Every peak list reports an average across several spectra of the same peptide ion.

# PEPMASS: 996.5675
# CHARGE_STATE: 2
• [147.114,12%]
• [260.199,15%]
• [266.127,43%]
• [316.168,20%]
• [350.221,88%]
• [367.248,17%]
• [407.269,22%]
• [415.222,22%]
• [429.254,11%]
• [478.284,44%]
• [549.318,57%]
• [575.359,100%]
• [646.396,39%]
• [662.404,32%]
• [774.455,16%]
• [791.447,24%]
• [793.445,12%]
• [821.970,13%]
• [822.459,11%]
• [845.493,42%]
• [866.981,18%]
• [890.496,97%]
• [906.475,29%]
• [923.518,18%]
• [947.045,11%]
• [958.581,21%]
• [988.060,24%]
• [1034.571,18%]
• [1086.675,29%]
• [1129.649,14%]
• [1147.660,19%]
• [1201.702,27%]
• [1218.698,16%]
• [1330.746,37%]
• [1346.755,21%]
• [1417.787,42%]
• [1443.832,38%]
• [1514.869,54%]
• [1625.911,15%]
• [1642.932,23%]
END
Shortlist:
1) VIHQALEDKIAQAPAFLK (0.99)
PTMs: none | Elemental formula: C92H150N24O25 | Share of listed intensity explained: 92% | Backbone bonds with an ion: 16 of 17 | From protein: Septum site-determining protein MinC (minC, P18196) | Species: Escherichia coli | Order not fixed by the main ion series: P14-A15
Assignments: 147.114 -> y1; 260.199 -> y2; 407.269 -> y3; 575.359 -> y5; 646.396 -> y6; 774.455 -> y7; 845.493 -> y8; 958.581 -> y9; 1086.675 -> y10; 1201.702 -> y11; 1330.746 -> y12; 1443.832 -> y13; 1642.932 -> y15; 821.970 -> y15^2+; 890.496 -> y16^2+; 947.045 -> y17^2+; 350.221 -> b3; 478.284 -> b4; 549.318 -> b5; 662.404 -> b6; 791.447 -> b7; 906.475 -> b8; 1034.571 -> b9; 1147.660 -> b10; 1218.698 -> b11; 1346.755 -> b12; 1417.787 -> b13; 793.445 -> b15^2+; 866.981 -> b16^2+; 923.518 -> b17^2+; 1625.911 -> y15-17; 1129.649 -> b10-18; 988.060 -> prec-17^2+; 266.127 -> int. HQ; 316.168 -> int. PAF; 429.254 -> int. PAFL; 822.459 -> y15^2+ 13C

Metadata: Organism(s): Escherichia coli. Frag. method: HCD.